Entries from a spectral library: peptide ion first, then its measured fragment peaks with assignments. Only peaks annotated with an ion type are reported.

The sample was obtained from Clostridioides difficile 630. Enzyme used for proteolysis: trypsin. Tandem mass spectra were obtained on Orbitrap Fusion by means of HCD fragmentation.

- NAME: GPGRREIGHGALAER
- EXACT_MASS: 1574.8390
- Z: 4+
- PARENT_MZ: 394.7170
155.081 ... 63 "b(2)"; 157.133 ... 353 "AL-CO internal"; 158.092 ... 134 "y(1)-NH3"; 167.092 ... 77 "GH-CO internal"; 175.119 ... 757 "y(1)"; 185.128 ... 143 "AL internal"; 195.087 ... 58 "GH internal"; 287.134 ... 88 "y(2)-NH3"; 304.162 ... 240 "y(2)"; 320.842 ... 836 "b(9)^3"
327.178 ... 173 "b(6)^2"; 339.848 ... 172 "b(10)^3"; 358.172 ... 120 "y(3)-NH3"; 375.199 ... 991 "y(3)"; 403.720 ... 149 "b(8)-NH3^2"; 412.230 ... 1000 "b(8)^2"; 471.257 ... 83 "y(4)-NH3"; 472.249 ... 99 "b(9)-NH3^2"; 480.761 ... 114 "b(9)^2"; 488.283 ... 801 "y(4)"
500.268 ... 86 "b(10)-H2O^2"; 509.271 ... 393 "b(10)^2"; 544.794 ... 123 "b(11)^2"; 559.319 ... 201 "y(5)"; 616.345 ... 301 "y(6)"; 806.425 ... 93 "b(8)-NH3"
Est. probability: 99%

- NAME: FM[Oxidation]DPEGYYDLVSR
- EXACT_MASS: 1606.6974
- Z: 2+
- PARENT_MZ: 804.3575
158.093 ... 10 "y(1)-NH3"; 175.119 ... 87 "y(1)"; 185.092 ... 22 "DP-CO internal"; 199.107 ... 49 "PE-CO internal"; 213.087 ... 53 "DP internal"; 213.159 ... 14 "LV internal"; 227.102 ... 67 "PE internal"; 231.112 ... 138 "b(2)-CH4SO"; 245.124 ... 32 "y(2)-NH3"; 262.151 ... 103 "y(2)"
263.069 ... 150 "M[Oxidation]D internal"; 284.124 ... 40 "PEG internal"; 295.111 ... 198 "b(2)"; 324.118 ... 18 "DPE-H2O internal"; 342.129 ... 20 "DPE internal"; 346.139 ... 170 "b(3)-CH4SO"; 361.220 ... 58 "y(3)"; 392.127 ... 33 "b(3)-H2O"; 392.179 ... 16 "YDL internal"; 410.138 ... 189 "b(3)"
447.188 ... 32 "PEGY internal"; 474.304 ... 301 "y(4)"; 491.249 ... 17 "YDLV internal"; 589.331 ... 81 "y(5)"; 599.788 ... 80 "y(10)^2"; 725.277 ... 35 "PEGYYD internal"; 752.394 ... 172 "y(6)"; 915.456 ... 94 "y(7)"; 955.447 ... 16 "y(8)-NH3"; 972.477 ... 442 "y(8)"
1084.500 ... 35 "y(9)-NH3"; 1101.520 ... 155 "y(9)"; 1180.560 ... 56 "y(10)-H2O"; 1198.574 ... 1000 "y(10)"; 1295.586 ... 18 "y(11)-H2O"; 1296.585 ... 38 "y(11)-NH3"; 1313.598 ... 244 "y(11)"
Est. probability: 99%

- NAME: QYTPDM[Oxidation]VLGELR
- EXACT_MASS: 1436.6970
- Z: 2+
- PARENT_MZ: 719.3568
175.119 ... 149 "y(1)"; 264.134 ... 425 "a(2)"; 274.118 ... 312 "b(2)-H2O"; 288.203 ... 303 "y(2)"; 360.122 ... 240 "PDM[Oxidation] internal"; 375.163 ... 184 "b(3)-H2O"; 393.180 ... 170 "b(3)"; 474.264 ... 298 "y(4)"; 587.351 ... 229 "y(5)"; 686.422 ... 186 "y(6)"
769.456 ... 485 "y(7)-CH4SO"; 833.461 ... 189 "y(7)"; 884.487 ... 233 "y(8)-CH4SO"; 948.481 ... 336 "y(8)"; 981.532 ... 1000 "y(9)-CH4SO"; 1045.531 ... 330 "y(9)"; 1082.581 ... 389 "y(10)-CH4SO"
Est. probability: 99%

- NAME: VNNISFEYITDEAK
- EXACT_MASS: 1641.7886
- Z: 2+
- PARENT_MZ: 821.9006
197.093 ... 128 "b(2)-NH3"; 200.141 ... 210 "y(2)-H2O"; 214.119 ... 1000 "b(2)"; 218.150 ... 252 "y(2)"; 229.094 ... 217 "NN internal"; 311.138 ... 206 "b(3)-NH3"; 328.161 ... 669 "b(3)"; 364.153 ... 245 "SFE internal"; 462.224 ... 152 "y(4)"; 563.273 ... 486 "y(5)"
676.348 ... 219 "y(6)"; 839.416 ... 334 "y(7)"; 968.465 ... 157 "y(8)"; 1115.530 ... 335 "y(9)"; 1202.554 ... 586 "y(10)"
Est. probability: 99%

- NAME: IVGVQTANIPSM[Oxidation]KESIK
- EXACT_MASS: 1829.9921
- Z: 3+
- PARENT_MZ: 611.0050
147.112 ... 109 "y(1)"; 185.165 ... 1000 "a(2)"; 213.160 ... 290 "b(2)"; 256.167 ... 41 "VGV internal"; 270.180 ... 223 "b(3)"; 285.155 ... 154 "GVQ internal"; 287.135 ... 97 "TAN internal"; 347.229 ... 54 "y(3)"; 384.226 ... 39 "VGVQ internal"; 386.204 ... 63 "GVQT internal"
400.217 ... 44 "VQTA internal"; 415.191 ... 70 "QTAN internal"; 468.247 ... 152 "y(8)^2"; 476.274 ... 44 "y(4)"; 667.850 ... 74 "y(12)^2"; 723.370 ... 54 "y(13)-NH3^2"; 731.883 ... 58 "y(13)^2"; 774.439 ... 80 "y(7)-CH4SO"; 838.439 ... 58 "y(7)"; 871.491 ... 687 "y(8)-CH4SO"
917.479 ... 48 "y(8)-H2O"; 935.484 ... 893 "y(8)"; 984.579 ... 65 "y(9)-CH4SO"; 1048.577 ... 98 "y(9)"; 1098.621 ... 91 "y(10)-CH4SO"; 1162.612 ... 106 "y(10)"; 1169.657 ... 98 "y(11)-CH4SO"; 1233.644 ... 107 "y(11)"; 1334.704 ... 64 "y(12)"
Est. probability: 99%